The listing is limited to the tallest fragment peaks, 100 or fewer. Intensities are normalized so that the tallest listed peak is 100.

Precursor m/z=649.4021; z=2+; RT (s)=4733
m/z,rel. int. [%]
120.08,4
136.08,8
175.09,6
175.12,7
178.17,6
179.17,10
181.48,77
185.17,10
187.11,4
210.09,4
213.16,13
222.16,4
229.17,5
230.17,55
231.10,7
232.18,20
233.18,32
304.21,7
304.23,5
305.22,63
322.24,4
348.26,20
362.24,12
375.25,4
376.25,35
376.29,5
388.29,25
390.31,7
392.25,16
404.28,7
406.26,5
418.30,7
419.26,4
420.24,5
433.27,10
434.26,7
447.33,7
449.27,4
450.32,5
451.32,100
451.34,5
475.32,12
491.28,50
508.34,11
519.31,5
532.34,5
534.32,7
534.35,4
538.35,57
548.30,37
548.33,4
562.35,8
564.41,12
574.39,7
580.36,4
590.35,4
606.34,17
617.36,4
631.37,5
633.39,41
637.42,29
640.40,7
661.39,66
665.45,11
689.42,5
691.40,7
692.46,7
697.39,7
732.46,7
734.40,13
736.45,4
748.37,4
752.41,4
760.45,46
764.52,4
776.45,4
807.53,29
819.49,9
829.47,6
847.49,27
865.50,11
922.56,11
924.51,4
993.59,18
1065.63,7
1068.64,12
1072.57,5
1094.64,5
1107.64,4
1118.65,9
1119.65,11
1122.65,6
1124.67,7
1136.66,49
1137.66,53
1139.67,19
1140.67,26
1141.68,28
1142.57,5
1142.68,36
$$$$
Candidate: (tmtpro)-ADGIVSK(tmtpro) [99%]
Monoisotopic mass: 1296.7898 Da
Precursor error: -0.2 ppm
Explained intensity: 41%
Bonds covered: 6 of 6
Peaks accounted for: 451.32 [y1], 538.35 [y2], 637.42 [y3], 807.53 [y5], 922.56 [y6], 376.25 [b1], 491.28 [b2], 548.30 [b3], 661.39 [b4], 760.45 [b5], 847.49 [b6], 829.47 [b6-H2O], 348.26 [a1], 633.39 [a4], 732.46 [a5], 819.49 [a6], 640.40 [precursor-H2O(2+)], 305.22 [tag ion]

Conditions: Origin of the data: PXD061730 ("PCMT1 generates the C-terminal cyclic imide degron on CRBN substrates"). Organisms in this study: Homo sapiens and Mus musculus. Proteolysis was carried out with trypsin. For these measurements the instrument was Orbitrap Eclipse and fragmentation was done by HCD.